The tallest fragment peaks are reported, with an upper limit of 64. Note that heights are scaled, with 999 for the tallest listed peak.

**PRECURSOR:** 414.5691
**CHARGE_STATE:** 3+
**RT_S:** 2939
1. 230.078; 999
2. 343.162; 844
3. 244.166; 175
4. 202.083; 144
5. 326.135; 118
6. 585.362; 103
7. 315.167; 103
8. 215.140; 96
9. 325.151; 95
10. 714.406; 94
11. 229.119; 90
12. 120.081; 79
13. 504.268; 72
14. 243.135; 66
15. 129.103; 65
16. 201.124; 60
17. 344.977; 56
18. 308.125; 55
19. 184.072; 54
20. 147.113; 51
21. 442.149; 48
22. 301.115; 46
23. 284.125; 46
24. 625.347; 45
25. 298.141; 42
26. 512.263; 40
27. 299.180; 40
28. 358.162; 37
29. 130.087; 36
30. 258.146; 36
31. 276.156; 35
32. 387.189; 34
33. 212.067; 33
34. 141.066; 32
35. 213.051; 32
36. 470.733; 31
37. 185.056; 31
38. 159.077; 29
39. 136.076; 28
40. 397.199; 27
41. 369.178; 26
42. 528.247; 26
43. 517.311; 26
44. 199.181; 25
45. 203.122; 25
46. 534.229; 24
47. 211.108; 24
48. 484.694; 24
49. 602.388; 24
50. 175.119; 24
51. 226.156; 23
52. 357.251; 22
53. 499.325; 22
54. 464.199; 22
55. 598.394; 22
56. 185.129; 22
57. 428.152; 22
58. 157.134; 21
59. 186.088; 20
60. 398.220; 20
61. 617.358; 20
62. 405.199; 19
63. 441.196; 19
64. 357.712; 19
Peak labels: y1+ (147.113), y2+ (276.156), y3+ (405.199), y4+ (504.268), y5+ (617.358), b3+ (398.220), b4+ (512.263), b5+ (625.347), y1-H2O+ (129.103), y1-NH3+ (130.087), y2-H2O+ (258.146), y3-H2O+ (387.189), imm. F (120.081)
Peptide candidates: {"FLHNLIVEEK": "90%"}
Mods: none
Formula: C58H92N14O16
Monoisotopic mass: 1240.6816 Da
Cleavages seen: 7 of 9
Residues whose order the peaks leave open: F1-H3

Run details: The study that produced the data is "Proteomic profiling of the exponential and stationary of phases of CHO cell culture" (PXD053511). The sample was taken from Cricetulus griseus. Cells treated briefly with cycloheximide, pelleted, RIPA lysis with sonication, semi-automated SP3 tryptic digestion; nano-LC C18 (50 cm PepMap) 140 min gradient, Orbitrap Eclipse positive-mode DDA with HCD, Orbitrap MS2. The sample: strain: CHO-K1GS (non-antibody producing); material: cell pellet; medium: CD FortiCHO with 4 mM L-glutamine; treatment: cycloheximide before harvest; dose: 100 µg/ml for 5 min; time: 96 h (exponential phase). Digestion enzyme: trypsin. Instrument: Orbitrap Eclipse (fragmentation by HCD).